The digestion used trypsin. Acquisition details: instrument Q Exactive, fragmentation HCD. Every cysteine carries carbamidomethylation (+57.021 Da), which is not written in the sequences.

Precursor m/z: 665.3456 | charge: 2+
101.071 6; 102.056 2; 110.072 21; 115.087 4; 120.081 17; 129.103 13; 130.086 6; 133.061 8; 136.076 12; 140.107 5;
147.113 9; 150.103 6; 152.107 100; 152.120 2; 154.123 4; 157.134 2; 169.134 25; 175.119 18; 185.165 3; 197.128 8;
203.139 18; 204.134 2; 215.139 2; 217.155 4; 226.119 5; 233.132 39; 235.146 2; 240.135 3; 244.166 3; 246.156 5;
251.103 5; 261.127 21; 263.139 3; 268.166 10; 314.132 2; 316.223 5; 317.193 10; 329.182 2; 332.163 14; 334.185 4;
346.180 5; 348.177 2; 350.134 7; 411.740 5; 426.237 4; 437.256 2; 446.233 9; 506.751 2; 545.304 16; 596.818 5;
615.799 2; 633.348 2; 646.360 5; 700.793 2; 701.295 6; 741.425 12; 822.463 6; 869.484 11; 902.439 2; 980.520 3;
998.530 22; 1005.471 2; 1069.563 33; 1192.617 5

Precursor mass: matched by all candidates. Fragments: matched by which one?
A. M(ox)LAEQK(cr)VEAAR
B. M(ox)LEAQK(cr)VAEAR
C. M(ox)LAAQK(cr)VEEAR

Answer: A

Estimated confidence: 0.99
Peak assignments:
mz,ion
101.071,immonium Q
102.056,immonium E
175.119,y1
197.128,b2-CH4SO
233.132,a2
246.156,y2
261.127,b2
268.166,b3-CH4SO
317.193,y3
332.163,b3
426.237,y7-H2O²⁺
446.233,y4
545.304,y5
633.348,precursor-CH4SO²⁺
741.425,y6
869.484,y7
980.520,y8-H2O
998.530,y8
1069.563,y9